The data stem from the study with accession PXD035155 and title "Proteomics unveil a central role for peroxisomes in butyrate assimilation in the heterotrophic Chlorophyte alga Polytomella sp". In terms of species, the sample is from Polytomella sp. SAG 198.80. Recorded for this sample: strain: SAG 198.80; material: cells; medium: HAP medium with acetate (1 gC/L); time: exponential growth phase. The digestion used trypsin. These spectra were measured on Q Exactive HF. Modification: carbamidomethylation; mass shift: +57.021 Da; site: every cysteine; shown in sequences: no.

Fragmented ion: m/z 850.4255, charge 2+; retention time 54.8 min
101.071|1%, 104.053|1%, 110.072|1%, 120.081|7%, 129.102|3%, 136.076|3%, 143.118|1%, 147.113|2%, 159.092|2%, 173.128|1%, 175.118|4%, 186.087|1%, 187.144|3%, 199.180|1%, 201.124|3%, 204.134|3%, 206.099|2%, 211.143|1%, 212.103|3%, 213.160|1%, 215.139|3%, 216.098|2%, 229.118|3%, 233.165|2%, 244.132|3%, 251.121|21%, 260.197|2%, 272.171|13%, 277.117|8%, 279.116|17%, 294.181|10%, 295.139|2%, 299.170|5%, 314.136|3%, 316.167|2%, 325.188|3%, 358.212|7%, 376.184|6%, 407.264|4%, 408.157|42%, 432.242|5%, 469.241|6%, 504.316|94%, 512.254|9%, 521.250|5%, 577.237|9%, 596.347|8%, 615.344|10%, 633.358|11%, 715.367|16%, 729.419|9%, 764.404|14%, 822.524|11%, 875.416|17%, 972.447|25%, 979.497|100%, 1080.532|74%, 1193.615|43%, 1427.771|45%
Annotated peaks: 147.113 = y1 +K | 294.181 = y2 +F | 407.264 = y3 +L | 504.316 = y4 +P | 633.358 = y5 +E | 764.404 = y6 +M | 979.497 = y8 +SQ | 1080.532 = y9 +T | 1193.615 = y10 +L | 279.116 = b2 +MF | 408.157 = b3 +E | 129.102 = y1-H2O | 615.344 = y5-H2O | 251.121 = a2 | 187.144 = internal LT-CO | 201.124 = internal EV-CO | 211.143 = internal PL | 213.160 = internal VL | 215.139 = internal LT | 216.098 = internal SQ | 229.118 = internal EV | 277.117 = internal FE | 358.212 = internal PLF | 376.184 = internal FEV | 101.071 = imm Q | 104.053 = imm M | 120.081 = imm F
Peptide candidates: {"MFEVLTSQMEPLFK": 0.99}
Elemental formula: C78H122N16O22S2
Precursor error: +0.2 ppm
Intensity explained: 69%
Bonds covered: 11 of 13
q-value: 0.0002
Protein match: Plastid triose phosphate isomerase (A6XGS7)
Protein positions: 173-186
Residues the ladder does not order: M1-F2, S7-Q8